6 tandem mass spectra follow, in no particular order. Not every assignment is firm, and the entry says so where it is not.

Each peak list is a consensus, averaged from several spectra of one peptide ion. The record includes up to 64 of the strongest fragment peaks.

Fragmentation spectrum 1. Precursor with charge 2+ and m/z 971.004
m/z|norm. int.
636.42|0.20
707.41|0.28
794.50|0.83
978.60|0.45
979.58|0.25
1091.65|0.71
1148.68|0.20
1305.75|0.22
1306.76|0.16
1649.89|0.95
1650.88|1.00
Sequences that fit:
* YKPSC[Carbamidomethyl]TILALSASDSTVK	0.90
Annotation: y16 M+1 1650.88, y16 1649.89, y8 794.50, y11 1091.65, y10 978.60, y7 707.41, y10 M+1 979.58, y13 or b12 1305.75, y6 or b5 636.42

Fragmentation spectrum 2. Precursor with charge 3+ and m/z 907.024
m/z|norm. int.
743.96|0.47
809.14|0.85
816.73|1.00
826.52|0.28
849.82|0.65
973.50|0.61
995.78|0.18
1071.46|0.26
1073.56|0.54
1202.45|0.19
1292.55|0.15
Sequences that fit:
* VGSHNAYDNDQNNGYVS[Phospho]DDYYTK	0.25
* VGSHNAYDNDQNNGYVSDDYYT[Phospho]K	0.10
* VGS[Phospho]HNAYDNDQNNGYVSDDYYTK	0.05
* VGSHNAYDNDQNNGY[Phospho]VSDDYYTK	0.05
The peaks do not settle the modification site.
Annotation under the best match: b19++ or b10 1073.56, b14++ 743.96, y16++ 995.78

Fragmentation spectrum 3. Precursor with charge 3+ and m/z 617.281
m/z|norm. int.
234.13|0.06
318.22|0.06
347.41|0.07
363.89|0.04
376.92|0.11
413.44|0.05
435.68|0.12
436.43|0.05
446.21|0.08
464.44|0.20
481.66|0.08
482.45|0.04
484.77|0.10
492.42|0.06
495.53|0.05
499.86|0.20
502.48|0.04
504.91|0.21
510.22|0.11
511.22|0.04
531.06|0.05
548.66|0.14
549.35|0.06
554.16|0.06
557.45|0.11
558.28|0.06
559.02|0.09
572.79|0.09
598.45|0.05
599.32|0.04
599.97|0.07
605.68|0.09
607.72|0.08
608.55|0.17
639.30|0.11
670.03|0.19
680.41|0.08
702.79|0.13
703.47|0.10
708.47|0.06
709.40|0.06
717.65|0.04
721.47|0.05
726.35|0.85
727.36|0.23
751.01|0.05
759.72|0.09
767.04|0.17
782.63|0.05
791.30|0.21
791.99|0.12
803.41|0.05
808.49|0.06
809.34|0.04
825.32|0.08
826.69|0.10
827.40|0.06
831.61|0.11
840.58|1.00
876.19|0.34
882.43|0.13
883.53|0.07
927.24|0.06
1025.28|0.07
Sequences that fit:
* VAM[Oxidation]KPS[Phospho]EEGVSEYLSK	0.99
Annotation: y14++ 840.58, y6 726.35, y15++ 876.19, y6 M+1 727.36, y14-H3PO4++ 791.30, b9-H3PO4++ 464.44, y13++ 767.04, y8 882.43, y12++ 702.79, b8-H3PO4++ 435.68, b11-H3PO4++ 557.45, y4 510.22, y5 639.30, b8++ 484.77, b14-H3PO4++ 759.72, y7 825.32, b4 446.21, y8 M+1 883.53, b9 1025.28, y2 234.13, b3 318.22, b15-H3PO4++ 803.41, y4 M+1 511.22

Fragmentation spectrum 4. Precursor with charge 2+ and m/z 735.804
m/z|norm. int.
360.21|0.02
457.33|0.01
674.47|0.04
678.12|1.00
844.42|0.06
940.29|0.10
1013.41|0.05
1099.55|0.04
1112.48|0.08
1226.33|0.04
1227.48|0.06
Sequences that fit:
* S[Phospho]GFHTTNDGNVNK	0.75
* SGFHT[Phospho]TNDGNVNK	0.05
* SGFHTT[Phospho]NDGNVNK	0.05
The peaks do not settle the modification site.
Annotation under the best match: b8 940.29, b11-H3PO4 1112.48, y8-NH3 844.42, b10-H3PO4 1013.41, y10 1099.55, b12-H3PO4 1226.33, y3 360.21, y4-NH3 457.33

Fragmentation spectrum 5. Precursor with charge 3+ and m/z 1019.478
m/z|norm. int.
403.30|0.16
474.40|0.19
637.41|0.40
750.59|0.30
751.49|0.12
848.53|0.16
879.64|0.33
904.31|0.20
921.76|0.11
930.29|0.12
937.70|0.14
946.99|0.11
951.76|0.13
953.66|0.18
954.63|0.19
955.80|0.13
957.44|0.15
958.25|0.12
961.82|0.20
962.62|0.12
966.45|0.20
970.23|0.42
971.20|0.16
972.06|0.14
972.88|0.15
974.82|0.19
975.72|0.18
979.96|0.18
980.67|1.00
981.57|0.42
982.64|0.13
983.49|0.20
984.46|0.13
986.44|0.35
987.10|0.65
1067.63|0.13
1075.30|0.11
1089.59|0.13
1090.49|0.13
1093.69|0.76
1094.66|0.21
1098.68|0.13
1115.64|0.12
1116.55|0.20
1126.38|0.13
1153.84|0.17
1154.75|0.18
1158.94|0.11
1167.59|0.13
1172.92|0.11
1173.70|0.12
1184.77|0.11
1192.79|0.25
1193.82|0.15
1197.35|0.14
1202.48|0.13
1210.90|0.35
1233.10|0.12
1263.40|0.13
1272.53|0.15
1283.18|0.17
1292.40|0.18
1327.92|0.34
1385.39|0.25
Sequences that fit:
* TDGWKPYPEVSDEAC[Carbamidomethyl]EVITELYADLR	0.90
Annotation: y8 980.67, y9 1093.69, y8 M+1 981.57, y5 637.41, b21++ 1210.90, b23++ 1327.92, y7 879.64, y6 750.59, b24++ 1385.39, y10 1192.79, y9 M+1 1094.66, y4 474.40, b22++ 1292.40, b22-H2O++ 1283.18, b7 848.53, y3 403.30, y10 M+1 1193.82, b19++ 1089.59, b10 1173.70, y6 M+1 751.49

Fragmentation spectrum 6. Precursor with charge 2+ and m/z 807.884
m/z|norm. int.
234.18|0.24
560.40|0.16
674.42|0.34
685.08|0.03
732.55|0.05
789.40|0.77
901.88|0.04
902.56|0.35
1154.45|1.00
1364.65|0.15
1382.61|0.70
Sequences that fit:
* Q[Gln->pyro-Glu]TENEQLDNVNISK	0.90
Annotation: b10 1154.45, y7 789.40, y8 902.56, y6 674.42, y2 234.18, y5 560.40, b12-NH3 1364.65

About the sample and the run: The sample comes from Plasmodium falciparum. Dissociation method: CID. Expect fragment mass errors of up to 0.5 m/z.